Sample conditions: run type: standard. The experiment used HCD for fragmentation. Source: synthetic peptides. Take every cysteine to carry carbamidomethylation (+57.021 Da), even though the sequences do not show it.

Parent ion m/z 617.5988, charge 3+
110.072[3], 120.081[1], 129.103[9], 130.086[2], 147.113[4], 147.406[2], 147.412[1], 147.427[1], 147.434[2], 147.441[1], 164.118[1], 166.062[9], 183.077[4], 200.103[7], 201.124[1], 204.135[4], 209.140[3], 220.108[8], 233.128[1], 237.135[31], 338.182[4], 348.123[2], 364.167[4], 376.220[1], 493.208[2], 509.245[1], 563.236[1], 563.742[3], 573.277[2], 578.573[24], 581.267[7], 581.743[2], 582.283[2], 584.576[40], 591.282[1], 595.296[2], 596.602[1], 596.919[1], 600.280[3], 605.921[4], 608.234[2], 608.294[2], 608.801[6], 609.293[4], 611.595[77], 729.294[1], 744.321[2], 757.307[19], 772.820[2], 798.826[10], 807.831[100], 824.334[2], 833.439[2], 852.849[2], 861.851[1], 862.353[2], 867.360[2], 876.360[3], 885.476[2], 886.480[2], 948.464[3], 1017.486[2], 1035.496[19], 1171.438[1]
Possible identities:
* VHTGERPYECEECGK 0.99
Precursor mass error: +1.2 ppm
Share of listed intensity explained: 69%
Backbone bonds with an ion: 8 of 14
What each peak is:
imm. H	110.072
y1-H2O	129.103
y1-NH3	130.086
y1	147.113
y2	204.135
a2	209.140
b2	237.135
b3	338.182
y3	364.167
y4	493.208
y14 3+	584.576
prec-H2O 3+	611.595
b12 2+	744.321
y12 2+	757.307
y13-H2O 2+	798.826
y13 2+	807.831
b13 2+	824.334
b14 2+	852.849
y14-H2O 2+	867.360
y14 2+	876.360
y9	1171.438